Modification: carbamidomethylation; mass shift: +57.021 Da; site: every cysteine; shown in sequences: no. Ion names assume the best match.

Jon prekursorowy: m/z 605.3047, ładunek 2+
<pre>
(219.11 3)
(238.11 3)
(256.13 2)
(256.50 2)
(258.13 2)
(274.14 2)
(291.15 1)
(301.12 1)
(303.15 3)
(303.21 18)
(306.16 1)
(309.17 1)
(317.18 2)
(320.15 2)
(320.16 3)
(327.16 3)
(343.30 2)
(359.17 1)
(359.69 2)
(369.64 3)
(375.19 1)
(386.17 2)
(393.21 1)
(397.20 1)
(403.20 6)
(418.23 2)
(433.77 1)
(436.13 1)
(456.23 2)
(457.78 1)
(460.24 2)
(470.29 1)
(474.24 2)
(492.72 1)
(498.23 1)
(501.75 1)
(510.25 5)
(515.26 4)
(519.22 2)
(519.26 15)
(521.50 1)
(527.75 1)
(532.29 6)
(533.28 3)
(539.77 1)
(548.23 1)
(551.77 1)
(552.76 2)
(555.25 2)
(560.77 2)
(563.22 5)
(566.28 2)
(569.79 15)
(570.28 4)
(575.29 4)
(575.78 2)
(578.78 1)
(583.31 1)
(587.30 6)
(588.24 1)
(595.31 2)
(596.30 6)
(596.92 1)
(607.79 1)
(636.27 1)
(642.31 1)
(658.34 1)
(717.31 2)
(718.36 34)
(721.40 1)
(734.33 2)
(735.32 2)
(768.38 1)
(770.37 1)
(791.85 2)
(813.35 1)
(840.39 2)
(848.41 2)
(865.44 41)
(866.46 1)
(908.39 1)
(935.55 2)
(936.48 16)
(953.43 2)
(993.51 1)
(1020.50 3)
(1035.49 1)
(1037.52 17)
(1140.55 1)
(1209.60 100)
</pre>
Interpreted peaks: y2 = 303.21; y3 = 418.23; y4 = 532.29; y5 = 718.36; y5 2+ = 359.69; y6 = 865.44; y7 = 936.48; y8 = 1037.52; y8 2+ = 519.26; y9 2+ = 569.79; b3 = 274.14; b9 = 1035.49; y4-NH3 = 515.26; y6-NH3 = 848.41; y8-NH3 = 1020.50; y8-H2O 2+ = 510.25; y9-H2O 2+ = 560.77; b3-H2O = 256.13; b4-H2O = 327.16; b5-H2O = 474.24; precursor-H2O 2+ = 596.30; precursor = 1209.60; int. TAF = 320.16
Hits:
#1 ATTAFWNDKR | 99%
Elemental formula: C54H80N16O16
Matched intensity: 71%
Backbone bonds with an ion: 9 of 9
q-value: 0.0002
Protein: Elongation factor G (fusA, B8H414)
Position in protein: 67-76
Observed mass: 1208.595 Da
Termini: one end was not made by the enzyme

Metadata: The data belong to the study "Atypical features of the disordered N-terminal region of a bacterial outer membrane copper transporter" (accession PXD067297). Sample origin: Caulobacter vibrioides NA1000. Sample conditions: strain: NA1000; medium: PYE. Proteins were proteolysed with trypsin. Mass spectrometer: timsTOF Pro.